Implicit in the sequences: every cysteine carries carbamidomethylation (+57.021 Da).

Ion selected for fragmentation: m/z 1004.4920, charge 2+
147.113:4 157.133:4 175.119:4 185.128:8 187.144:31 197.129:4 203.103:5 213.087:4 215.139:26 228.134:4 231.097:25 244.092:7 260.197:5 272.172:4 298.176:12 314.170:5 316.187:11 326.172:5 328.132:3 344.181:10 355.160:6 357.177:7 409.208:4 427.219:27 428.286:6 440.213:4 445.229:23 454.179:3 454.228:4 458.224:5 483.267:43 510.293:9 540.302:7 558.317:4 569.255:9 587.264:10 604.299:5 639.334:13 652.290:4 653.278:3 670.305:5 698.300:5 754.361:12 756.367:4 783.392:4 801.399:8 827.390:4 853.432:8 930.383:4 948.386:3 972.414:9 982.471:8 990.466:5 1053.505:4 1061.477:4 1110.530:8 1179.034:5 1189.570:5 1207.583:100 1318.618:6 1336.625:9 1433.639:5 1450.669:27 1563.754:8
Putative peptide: TITEINEPGAEVDESYLK, probability 99%
Mods: none; Molecular formula: C87H138N20O34; Calculated monoisotopic mass: 2006.9684 Da; Explained intensity: 76%
Annotated peaks: y1 (147.113), y2 (260.197), y4 (510.293), y5 (639.334), y6 (754.361), y7 (853.432), y8 (982.471), y9 (1053.505), y10 (1110.530), y11 (1207.583), y11^2 (604.299), y12 (1336.625), y13 (1450.669), y14 (1563.754), b2 (215.139), b3 (316.187), b4 (445.229), b5 (558.317), b7 (801.399), y11-18 (1189.570), y12-18 (1318.618), y13-17 (1433.639), b2-18 (197.129), b3-18 (298.176), b4-18 (427.219), b5-18 (540.302), b7-18 (783.392), a2 (187.144), int(TE-28) (203.103), int(TE-18) (213.087), int(IN) (228.134), int(TE) (231.097), int(NE) (244.092), int(ITE-18) (326.172), int(ITE) (344.181), int(EPGA) (355.160), int(EIN) (357.177), int(INEP) (454.228), int(TEIN) (458.224), int(PGAEVD) (569.255)

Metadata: The sample originates from Moorella thermoacetica ATCC 39073. Sample conditions: strain: ATCC 39073; material: spores; treatment: sporulation at 55 °C; medium: meat liver agar; extract: total spore protein extract. Protease: trypsin. Spectra from Exactive Plus, fragmentation method HCD.